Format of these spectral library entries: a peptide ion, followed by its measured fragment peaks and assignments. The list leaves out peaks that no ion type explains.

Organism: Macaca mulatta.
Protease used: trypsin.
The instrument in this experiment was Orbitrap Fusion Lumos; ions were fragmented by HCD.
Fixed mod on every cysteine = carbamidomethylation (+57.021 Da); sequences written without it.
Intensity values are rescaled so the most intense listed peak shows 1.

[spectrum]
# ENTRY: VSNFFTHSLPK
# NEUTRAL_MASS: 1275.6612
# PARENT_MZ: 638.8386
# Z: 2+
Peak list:
120.0808,0.33 F immonium
129.1022,0.13 y1-H2O
147.1126,0.12 y1
159.1128,0.20 a2
187.1077,0.15 b2
202.0821,0.11 int(SN)
226.1552,0.19 y2-H2O
244.1660,1.00 y2
283.1405,0.10 b3-H2O
301.1518,0.16 b3
338.1826,0.05 int(HSL)
349.1518,0.10 int(SNF)
357.2497,0.09 y3
420.2251,0.10 a4
439.2307,0.06 int(THSL)
444.2834,0.21 y4
448.2224,0.06 b4
488.7635,0.08 y8^2
545.7892,0.14 y9^2
580.3006,0.05 y10-H2O^2
580.7870,0.06 y10-NH3^2
581.3370,0.15 y5
589.3054,0.26 y10^2
595.2888,0.04 b5
630.3237,0.06 prec-NH3^2
682.3884,0.37 y6
829.4547,0.55 y7
833.3970,0.06 b7
902.4232,0.07 b8-H2O
920.4342,0.11 b8
976.5265,0.26 y8
1015.5004,0.17 b9-H2O
1033.5090,0.13 b9
1090.5627,0.23 y9
1160.5709,0.05 y10-NH3
1177.6008,0.18 y10
Match probability: 99%

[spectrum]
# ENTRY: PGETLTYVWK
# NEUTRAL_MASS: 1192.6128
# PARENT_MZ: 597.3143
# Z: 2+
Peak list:
127.0860,0.12 a2
129.1015,0.13 y1-H2O
130.0855,0.15 y1-NH3
136.0749,0.08 Y immonium
147.1121,0.26 y1
155.0808,0.48 b2
159.0910,0.28 W immonium
256.1281,0.15 a3
265.1170,0.05 int(TY)
284.1238,0.51 b3
286.1558,0.05 int(VW)
288.1190,0.06 int(GET)
315.1824,0.04 y2-H2O
316.1657,0.09 y2-NH3
333.1919,0.74 y2
364.1863,0.06 int(TYV)
367.1613,0.17 b4-H2O
385.1725,0.23 b4
432.2607,0.21 y3
470.2600,0.07 a5
480.2474,0.12 b5-H2O
498.2567,0.07 b5
581.2934,0.08 b6-H2O
588.3087,0.14 prec-H2O^2
595.3260,0.21 y4
599.3047,0.06 b6
696.3726,0.36 y5
734.3702,0.04 a7
744.3555,0.16 b7-H2O
762.3693,0.14 b7
809.4558,0.26 y6
833.4382,0.05 a8
843.4291,0.08 b8-H2O
861.4342,0.17 b8
910.5049,0.47 y7
1021.5389,0.04 y8-H2O
1022.5407,0.04 y8-H2O M+1
1039.5458,0.34 y8
1047.5107,0.06 b9
1078.5604,0.10 y9-H2O
1096.5681,1.00 y9
Match probability: 99%

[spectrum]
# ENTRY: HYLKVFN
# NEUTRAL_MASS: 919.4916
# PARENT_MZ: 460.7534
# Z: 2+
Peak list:
110.0711,1.00 H immonium
120.0806,0.62 F immonium
133.0606,0.33 y1
242.1856,0.09 int(LK)
263.1038,0.09 y2-NH3
273.1349,0.37 a2
280.1301,0.21 y2
301.1305,0.43 b2
312.1879,0.10 b5-H2O^2
321.1950,0.08 b5^2
341.2575,0.08 int(LKV)
394.7290,0.11 b6^2
396.2019,0.11 b3-H2O
405.2513,0.10 int(YLK)
414.2137,0.08 b3
452.2372,0.11 prec-NH3^2
504.3184,0.22 int(YLKV)
542.3098,0.14 b4
620.3770,0.11 y5
623.3672,0.24 b5-H2O
641.3743,0.10 b5
783.4512,0.12 y6
Match probability: 98%

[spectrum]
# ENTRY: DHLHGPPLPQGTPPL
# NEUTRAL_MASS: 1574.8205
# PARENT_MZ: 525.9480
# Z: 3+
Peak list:
226.1185,0.23 int(PQ)
229.1548,0.55 y2
283.1421,0.18 int(PQG)
326.2082,1.00 y3
366.1792,0.24 b3
377.6854,0.13 b7^2
434.2256,0.13 b8^2
482.7538,0.08 b9^2
546.7870,0.13 b10^2
560.2607,0.14 b5
575.2990,0.11 b11^2
616.8135,0.10 b12-H2O^2
867.4484,0.65 b8
Match probability: 99%

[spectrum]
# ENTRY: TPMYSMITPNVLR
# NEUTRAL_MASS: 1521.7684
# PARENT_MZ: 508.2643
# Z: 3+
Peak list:
171.1126,0.05 a2
175.1186,0.07 y1
181.0969,0.02 b2-H2O
199.1077,0.04 b2
201.1058,0.03 int(PM-CO)
212.1024,0.04 int(PN)
215.1398,0.02 int(IT)
229.1010,0.04 int(PM)
288.2038,0.04 y2
291.1731,0.04 y5-NH3^2
299.6876,0.36 y5^2
311.1722,0.04 int(PNV)
330.1478,0.04 b3
350.2112,0.06 y6^2
382.1434,0.02 int(MYS)
387.2732,0.07 y3
392.1644,0.05 int(PMY)
433.2100,0.02 int(SMIT)
479.1938,0.03 int(PMYS)
484.2912,0.04 y4-NH3
493.2117,0.04 b4
501.3148,0.21 y4
562.2328,0.05 b5-H2O
580.2453,0.11 b5
598.3679,1.00 y5
610.2376,0.02 int(PMYSM)
683.2945,0.03 a6
693.2760,0.17 b6-H2O
699.4152,0.21 y6
711.2841,0.16 b6
723.3230,0.02 int(PMYSMI)
796.3738,0.02 a7
806.3598,0.04 b7-H2O
824.3687,0.10 b7
907.3997,0.02 b8-H2O
Match probability: 99%